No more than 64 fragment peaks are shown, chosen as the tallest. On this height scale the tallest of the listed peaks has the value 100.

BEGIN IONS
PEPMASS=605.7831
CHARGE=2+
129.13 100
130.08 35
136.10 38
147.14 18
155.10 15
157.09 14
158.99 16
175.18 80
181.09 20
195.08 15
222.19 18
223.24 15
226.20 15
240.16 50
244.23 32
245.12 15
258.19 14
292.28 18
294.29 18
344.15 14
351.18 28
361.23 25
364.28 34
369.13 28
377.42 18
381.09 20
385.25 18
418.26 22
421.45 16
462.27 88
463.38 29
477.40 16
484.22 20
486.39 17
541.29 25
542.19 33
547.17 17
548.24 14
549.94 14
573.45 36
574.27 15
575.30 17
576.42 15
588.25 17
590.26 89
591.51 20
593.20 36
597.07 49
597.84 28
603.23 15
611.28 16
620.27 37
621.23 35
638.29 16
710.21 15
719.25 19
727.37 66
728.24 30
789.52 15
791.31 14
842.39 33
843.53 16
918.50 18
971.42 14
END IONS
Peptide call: (-nh3)-QKEDHQTWR (prob. 99%)
Modified residues: ammonia loss on the N-terminus; Formula: C52H75N17O17; Monoisotopic mass: 1209.5527 Da; Precursor error: -0.9 ppm; Bonds covered: 7 of 8; Source protein: Solute carrier family 12 member 5 (Slc12a5, Q91V14); Position in protein: 804-812; Organism: Mus musculus; Observed mass: 1209.552 Da; Residues the ladder does not order: Q1-K2
Interpreted peaks: 157.09 (y1-H2O); 158.99 (Imm-W); 175.18 (y1); 222.19 (b2-H2O); 240.16 (b2); 344.15 (y2-NH3); 351.18 (b3-H2O); 361.23 (y2); 364.28 (y5++); 369.13 (b3); 462.27 (y3); 463.38 (y3 13C); 484.22 (b4); 486.39 (y7++); 590.26 (y4); 597.07 (precursor-H2O++); 603.23 (b5-H2O); 727.37 (y5); 728.24 (y5 13C); 842.39 (y6); 843.53 (y6 13C); 971.42 (y7)

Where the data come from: The sample was obtained from Mus musculus. Instrument of acquisition: Orbitrap Fusion Lumos. The fragment scans are low resolution (about ±0.5 m/z).